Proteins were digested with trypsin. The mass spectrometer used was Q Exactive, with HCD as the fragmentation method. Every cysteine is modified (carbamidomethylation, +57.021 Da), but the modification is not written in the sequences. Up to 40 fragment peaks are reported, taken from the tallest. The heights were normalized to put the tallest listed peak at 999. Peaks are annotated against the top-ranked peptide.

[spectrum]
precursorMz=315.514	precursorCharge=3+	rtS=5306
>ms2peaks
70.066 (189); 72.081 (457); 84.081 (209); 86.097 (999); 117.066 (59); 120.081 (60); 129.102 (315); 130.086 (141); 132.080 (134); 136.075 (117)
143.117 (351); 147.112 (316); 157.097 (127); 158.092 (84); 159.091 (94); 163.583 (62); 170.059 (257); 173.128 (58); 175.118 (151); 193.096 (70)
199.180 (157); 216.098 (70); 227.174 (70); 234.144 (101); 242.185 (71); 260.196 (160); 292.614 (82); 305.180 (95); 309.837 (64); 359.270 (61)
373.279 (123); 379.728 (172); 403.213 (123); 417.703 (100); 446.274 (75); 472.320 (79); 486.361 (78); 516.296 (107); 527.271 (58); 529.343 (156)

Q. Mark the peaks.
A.
86.097,imm(L/I)
147.112,y(1)
129.102,y(1)-H2O
84.081,imm(K-NH3)
70.066,imm(P)
379.728,y(7)++
130.086,y(1)-NH3
234.144,y(2)
305.180,y(3)
159.091,imm(W)
309.837,parent-NH3+++
163.583,b(2)-NH3++
527.271,b(4)

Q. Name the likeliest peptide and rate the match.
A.
1) WRPSLASK, 99%

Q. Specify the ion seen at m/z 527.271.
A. That's b(4) at m/z 527.271, in other words the first 4 residues (WRPS), charge 1+.

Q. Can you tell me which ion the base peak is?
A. For m/z 86.097, the assignment is imm(L/I): the immonium ion of leucine or isoleucine.

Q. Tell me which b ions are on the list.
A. b4.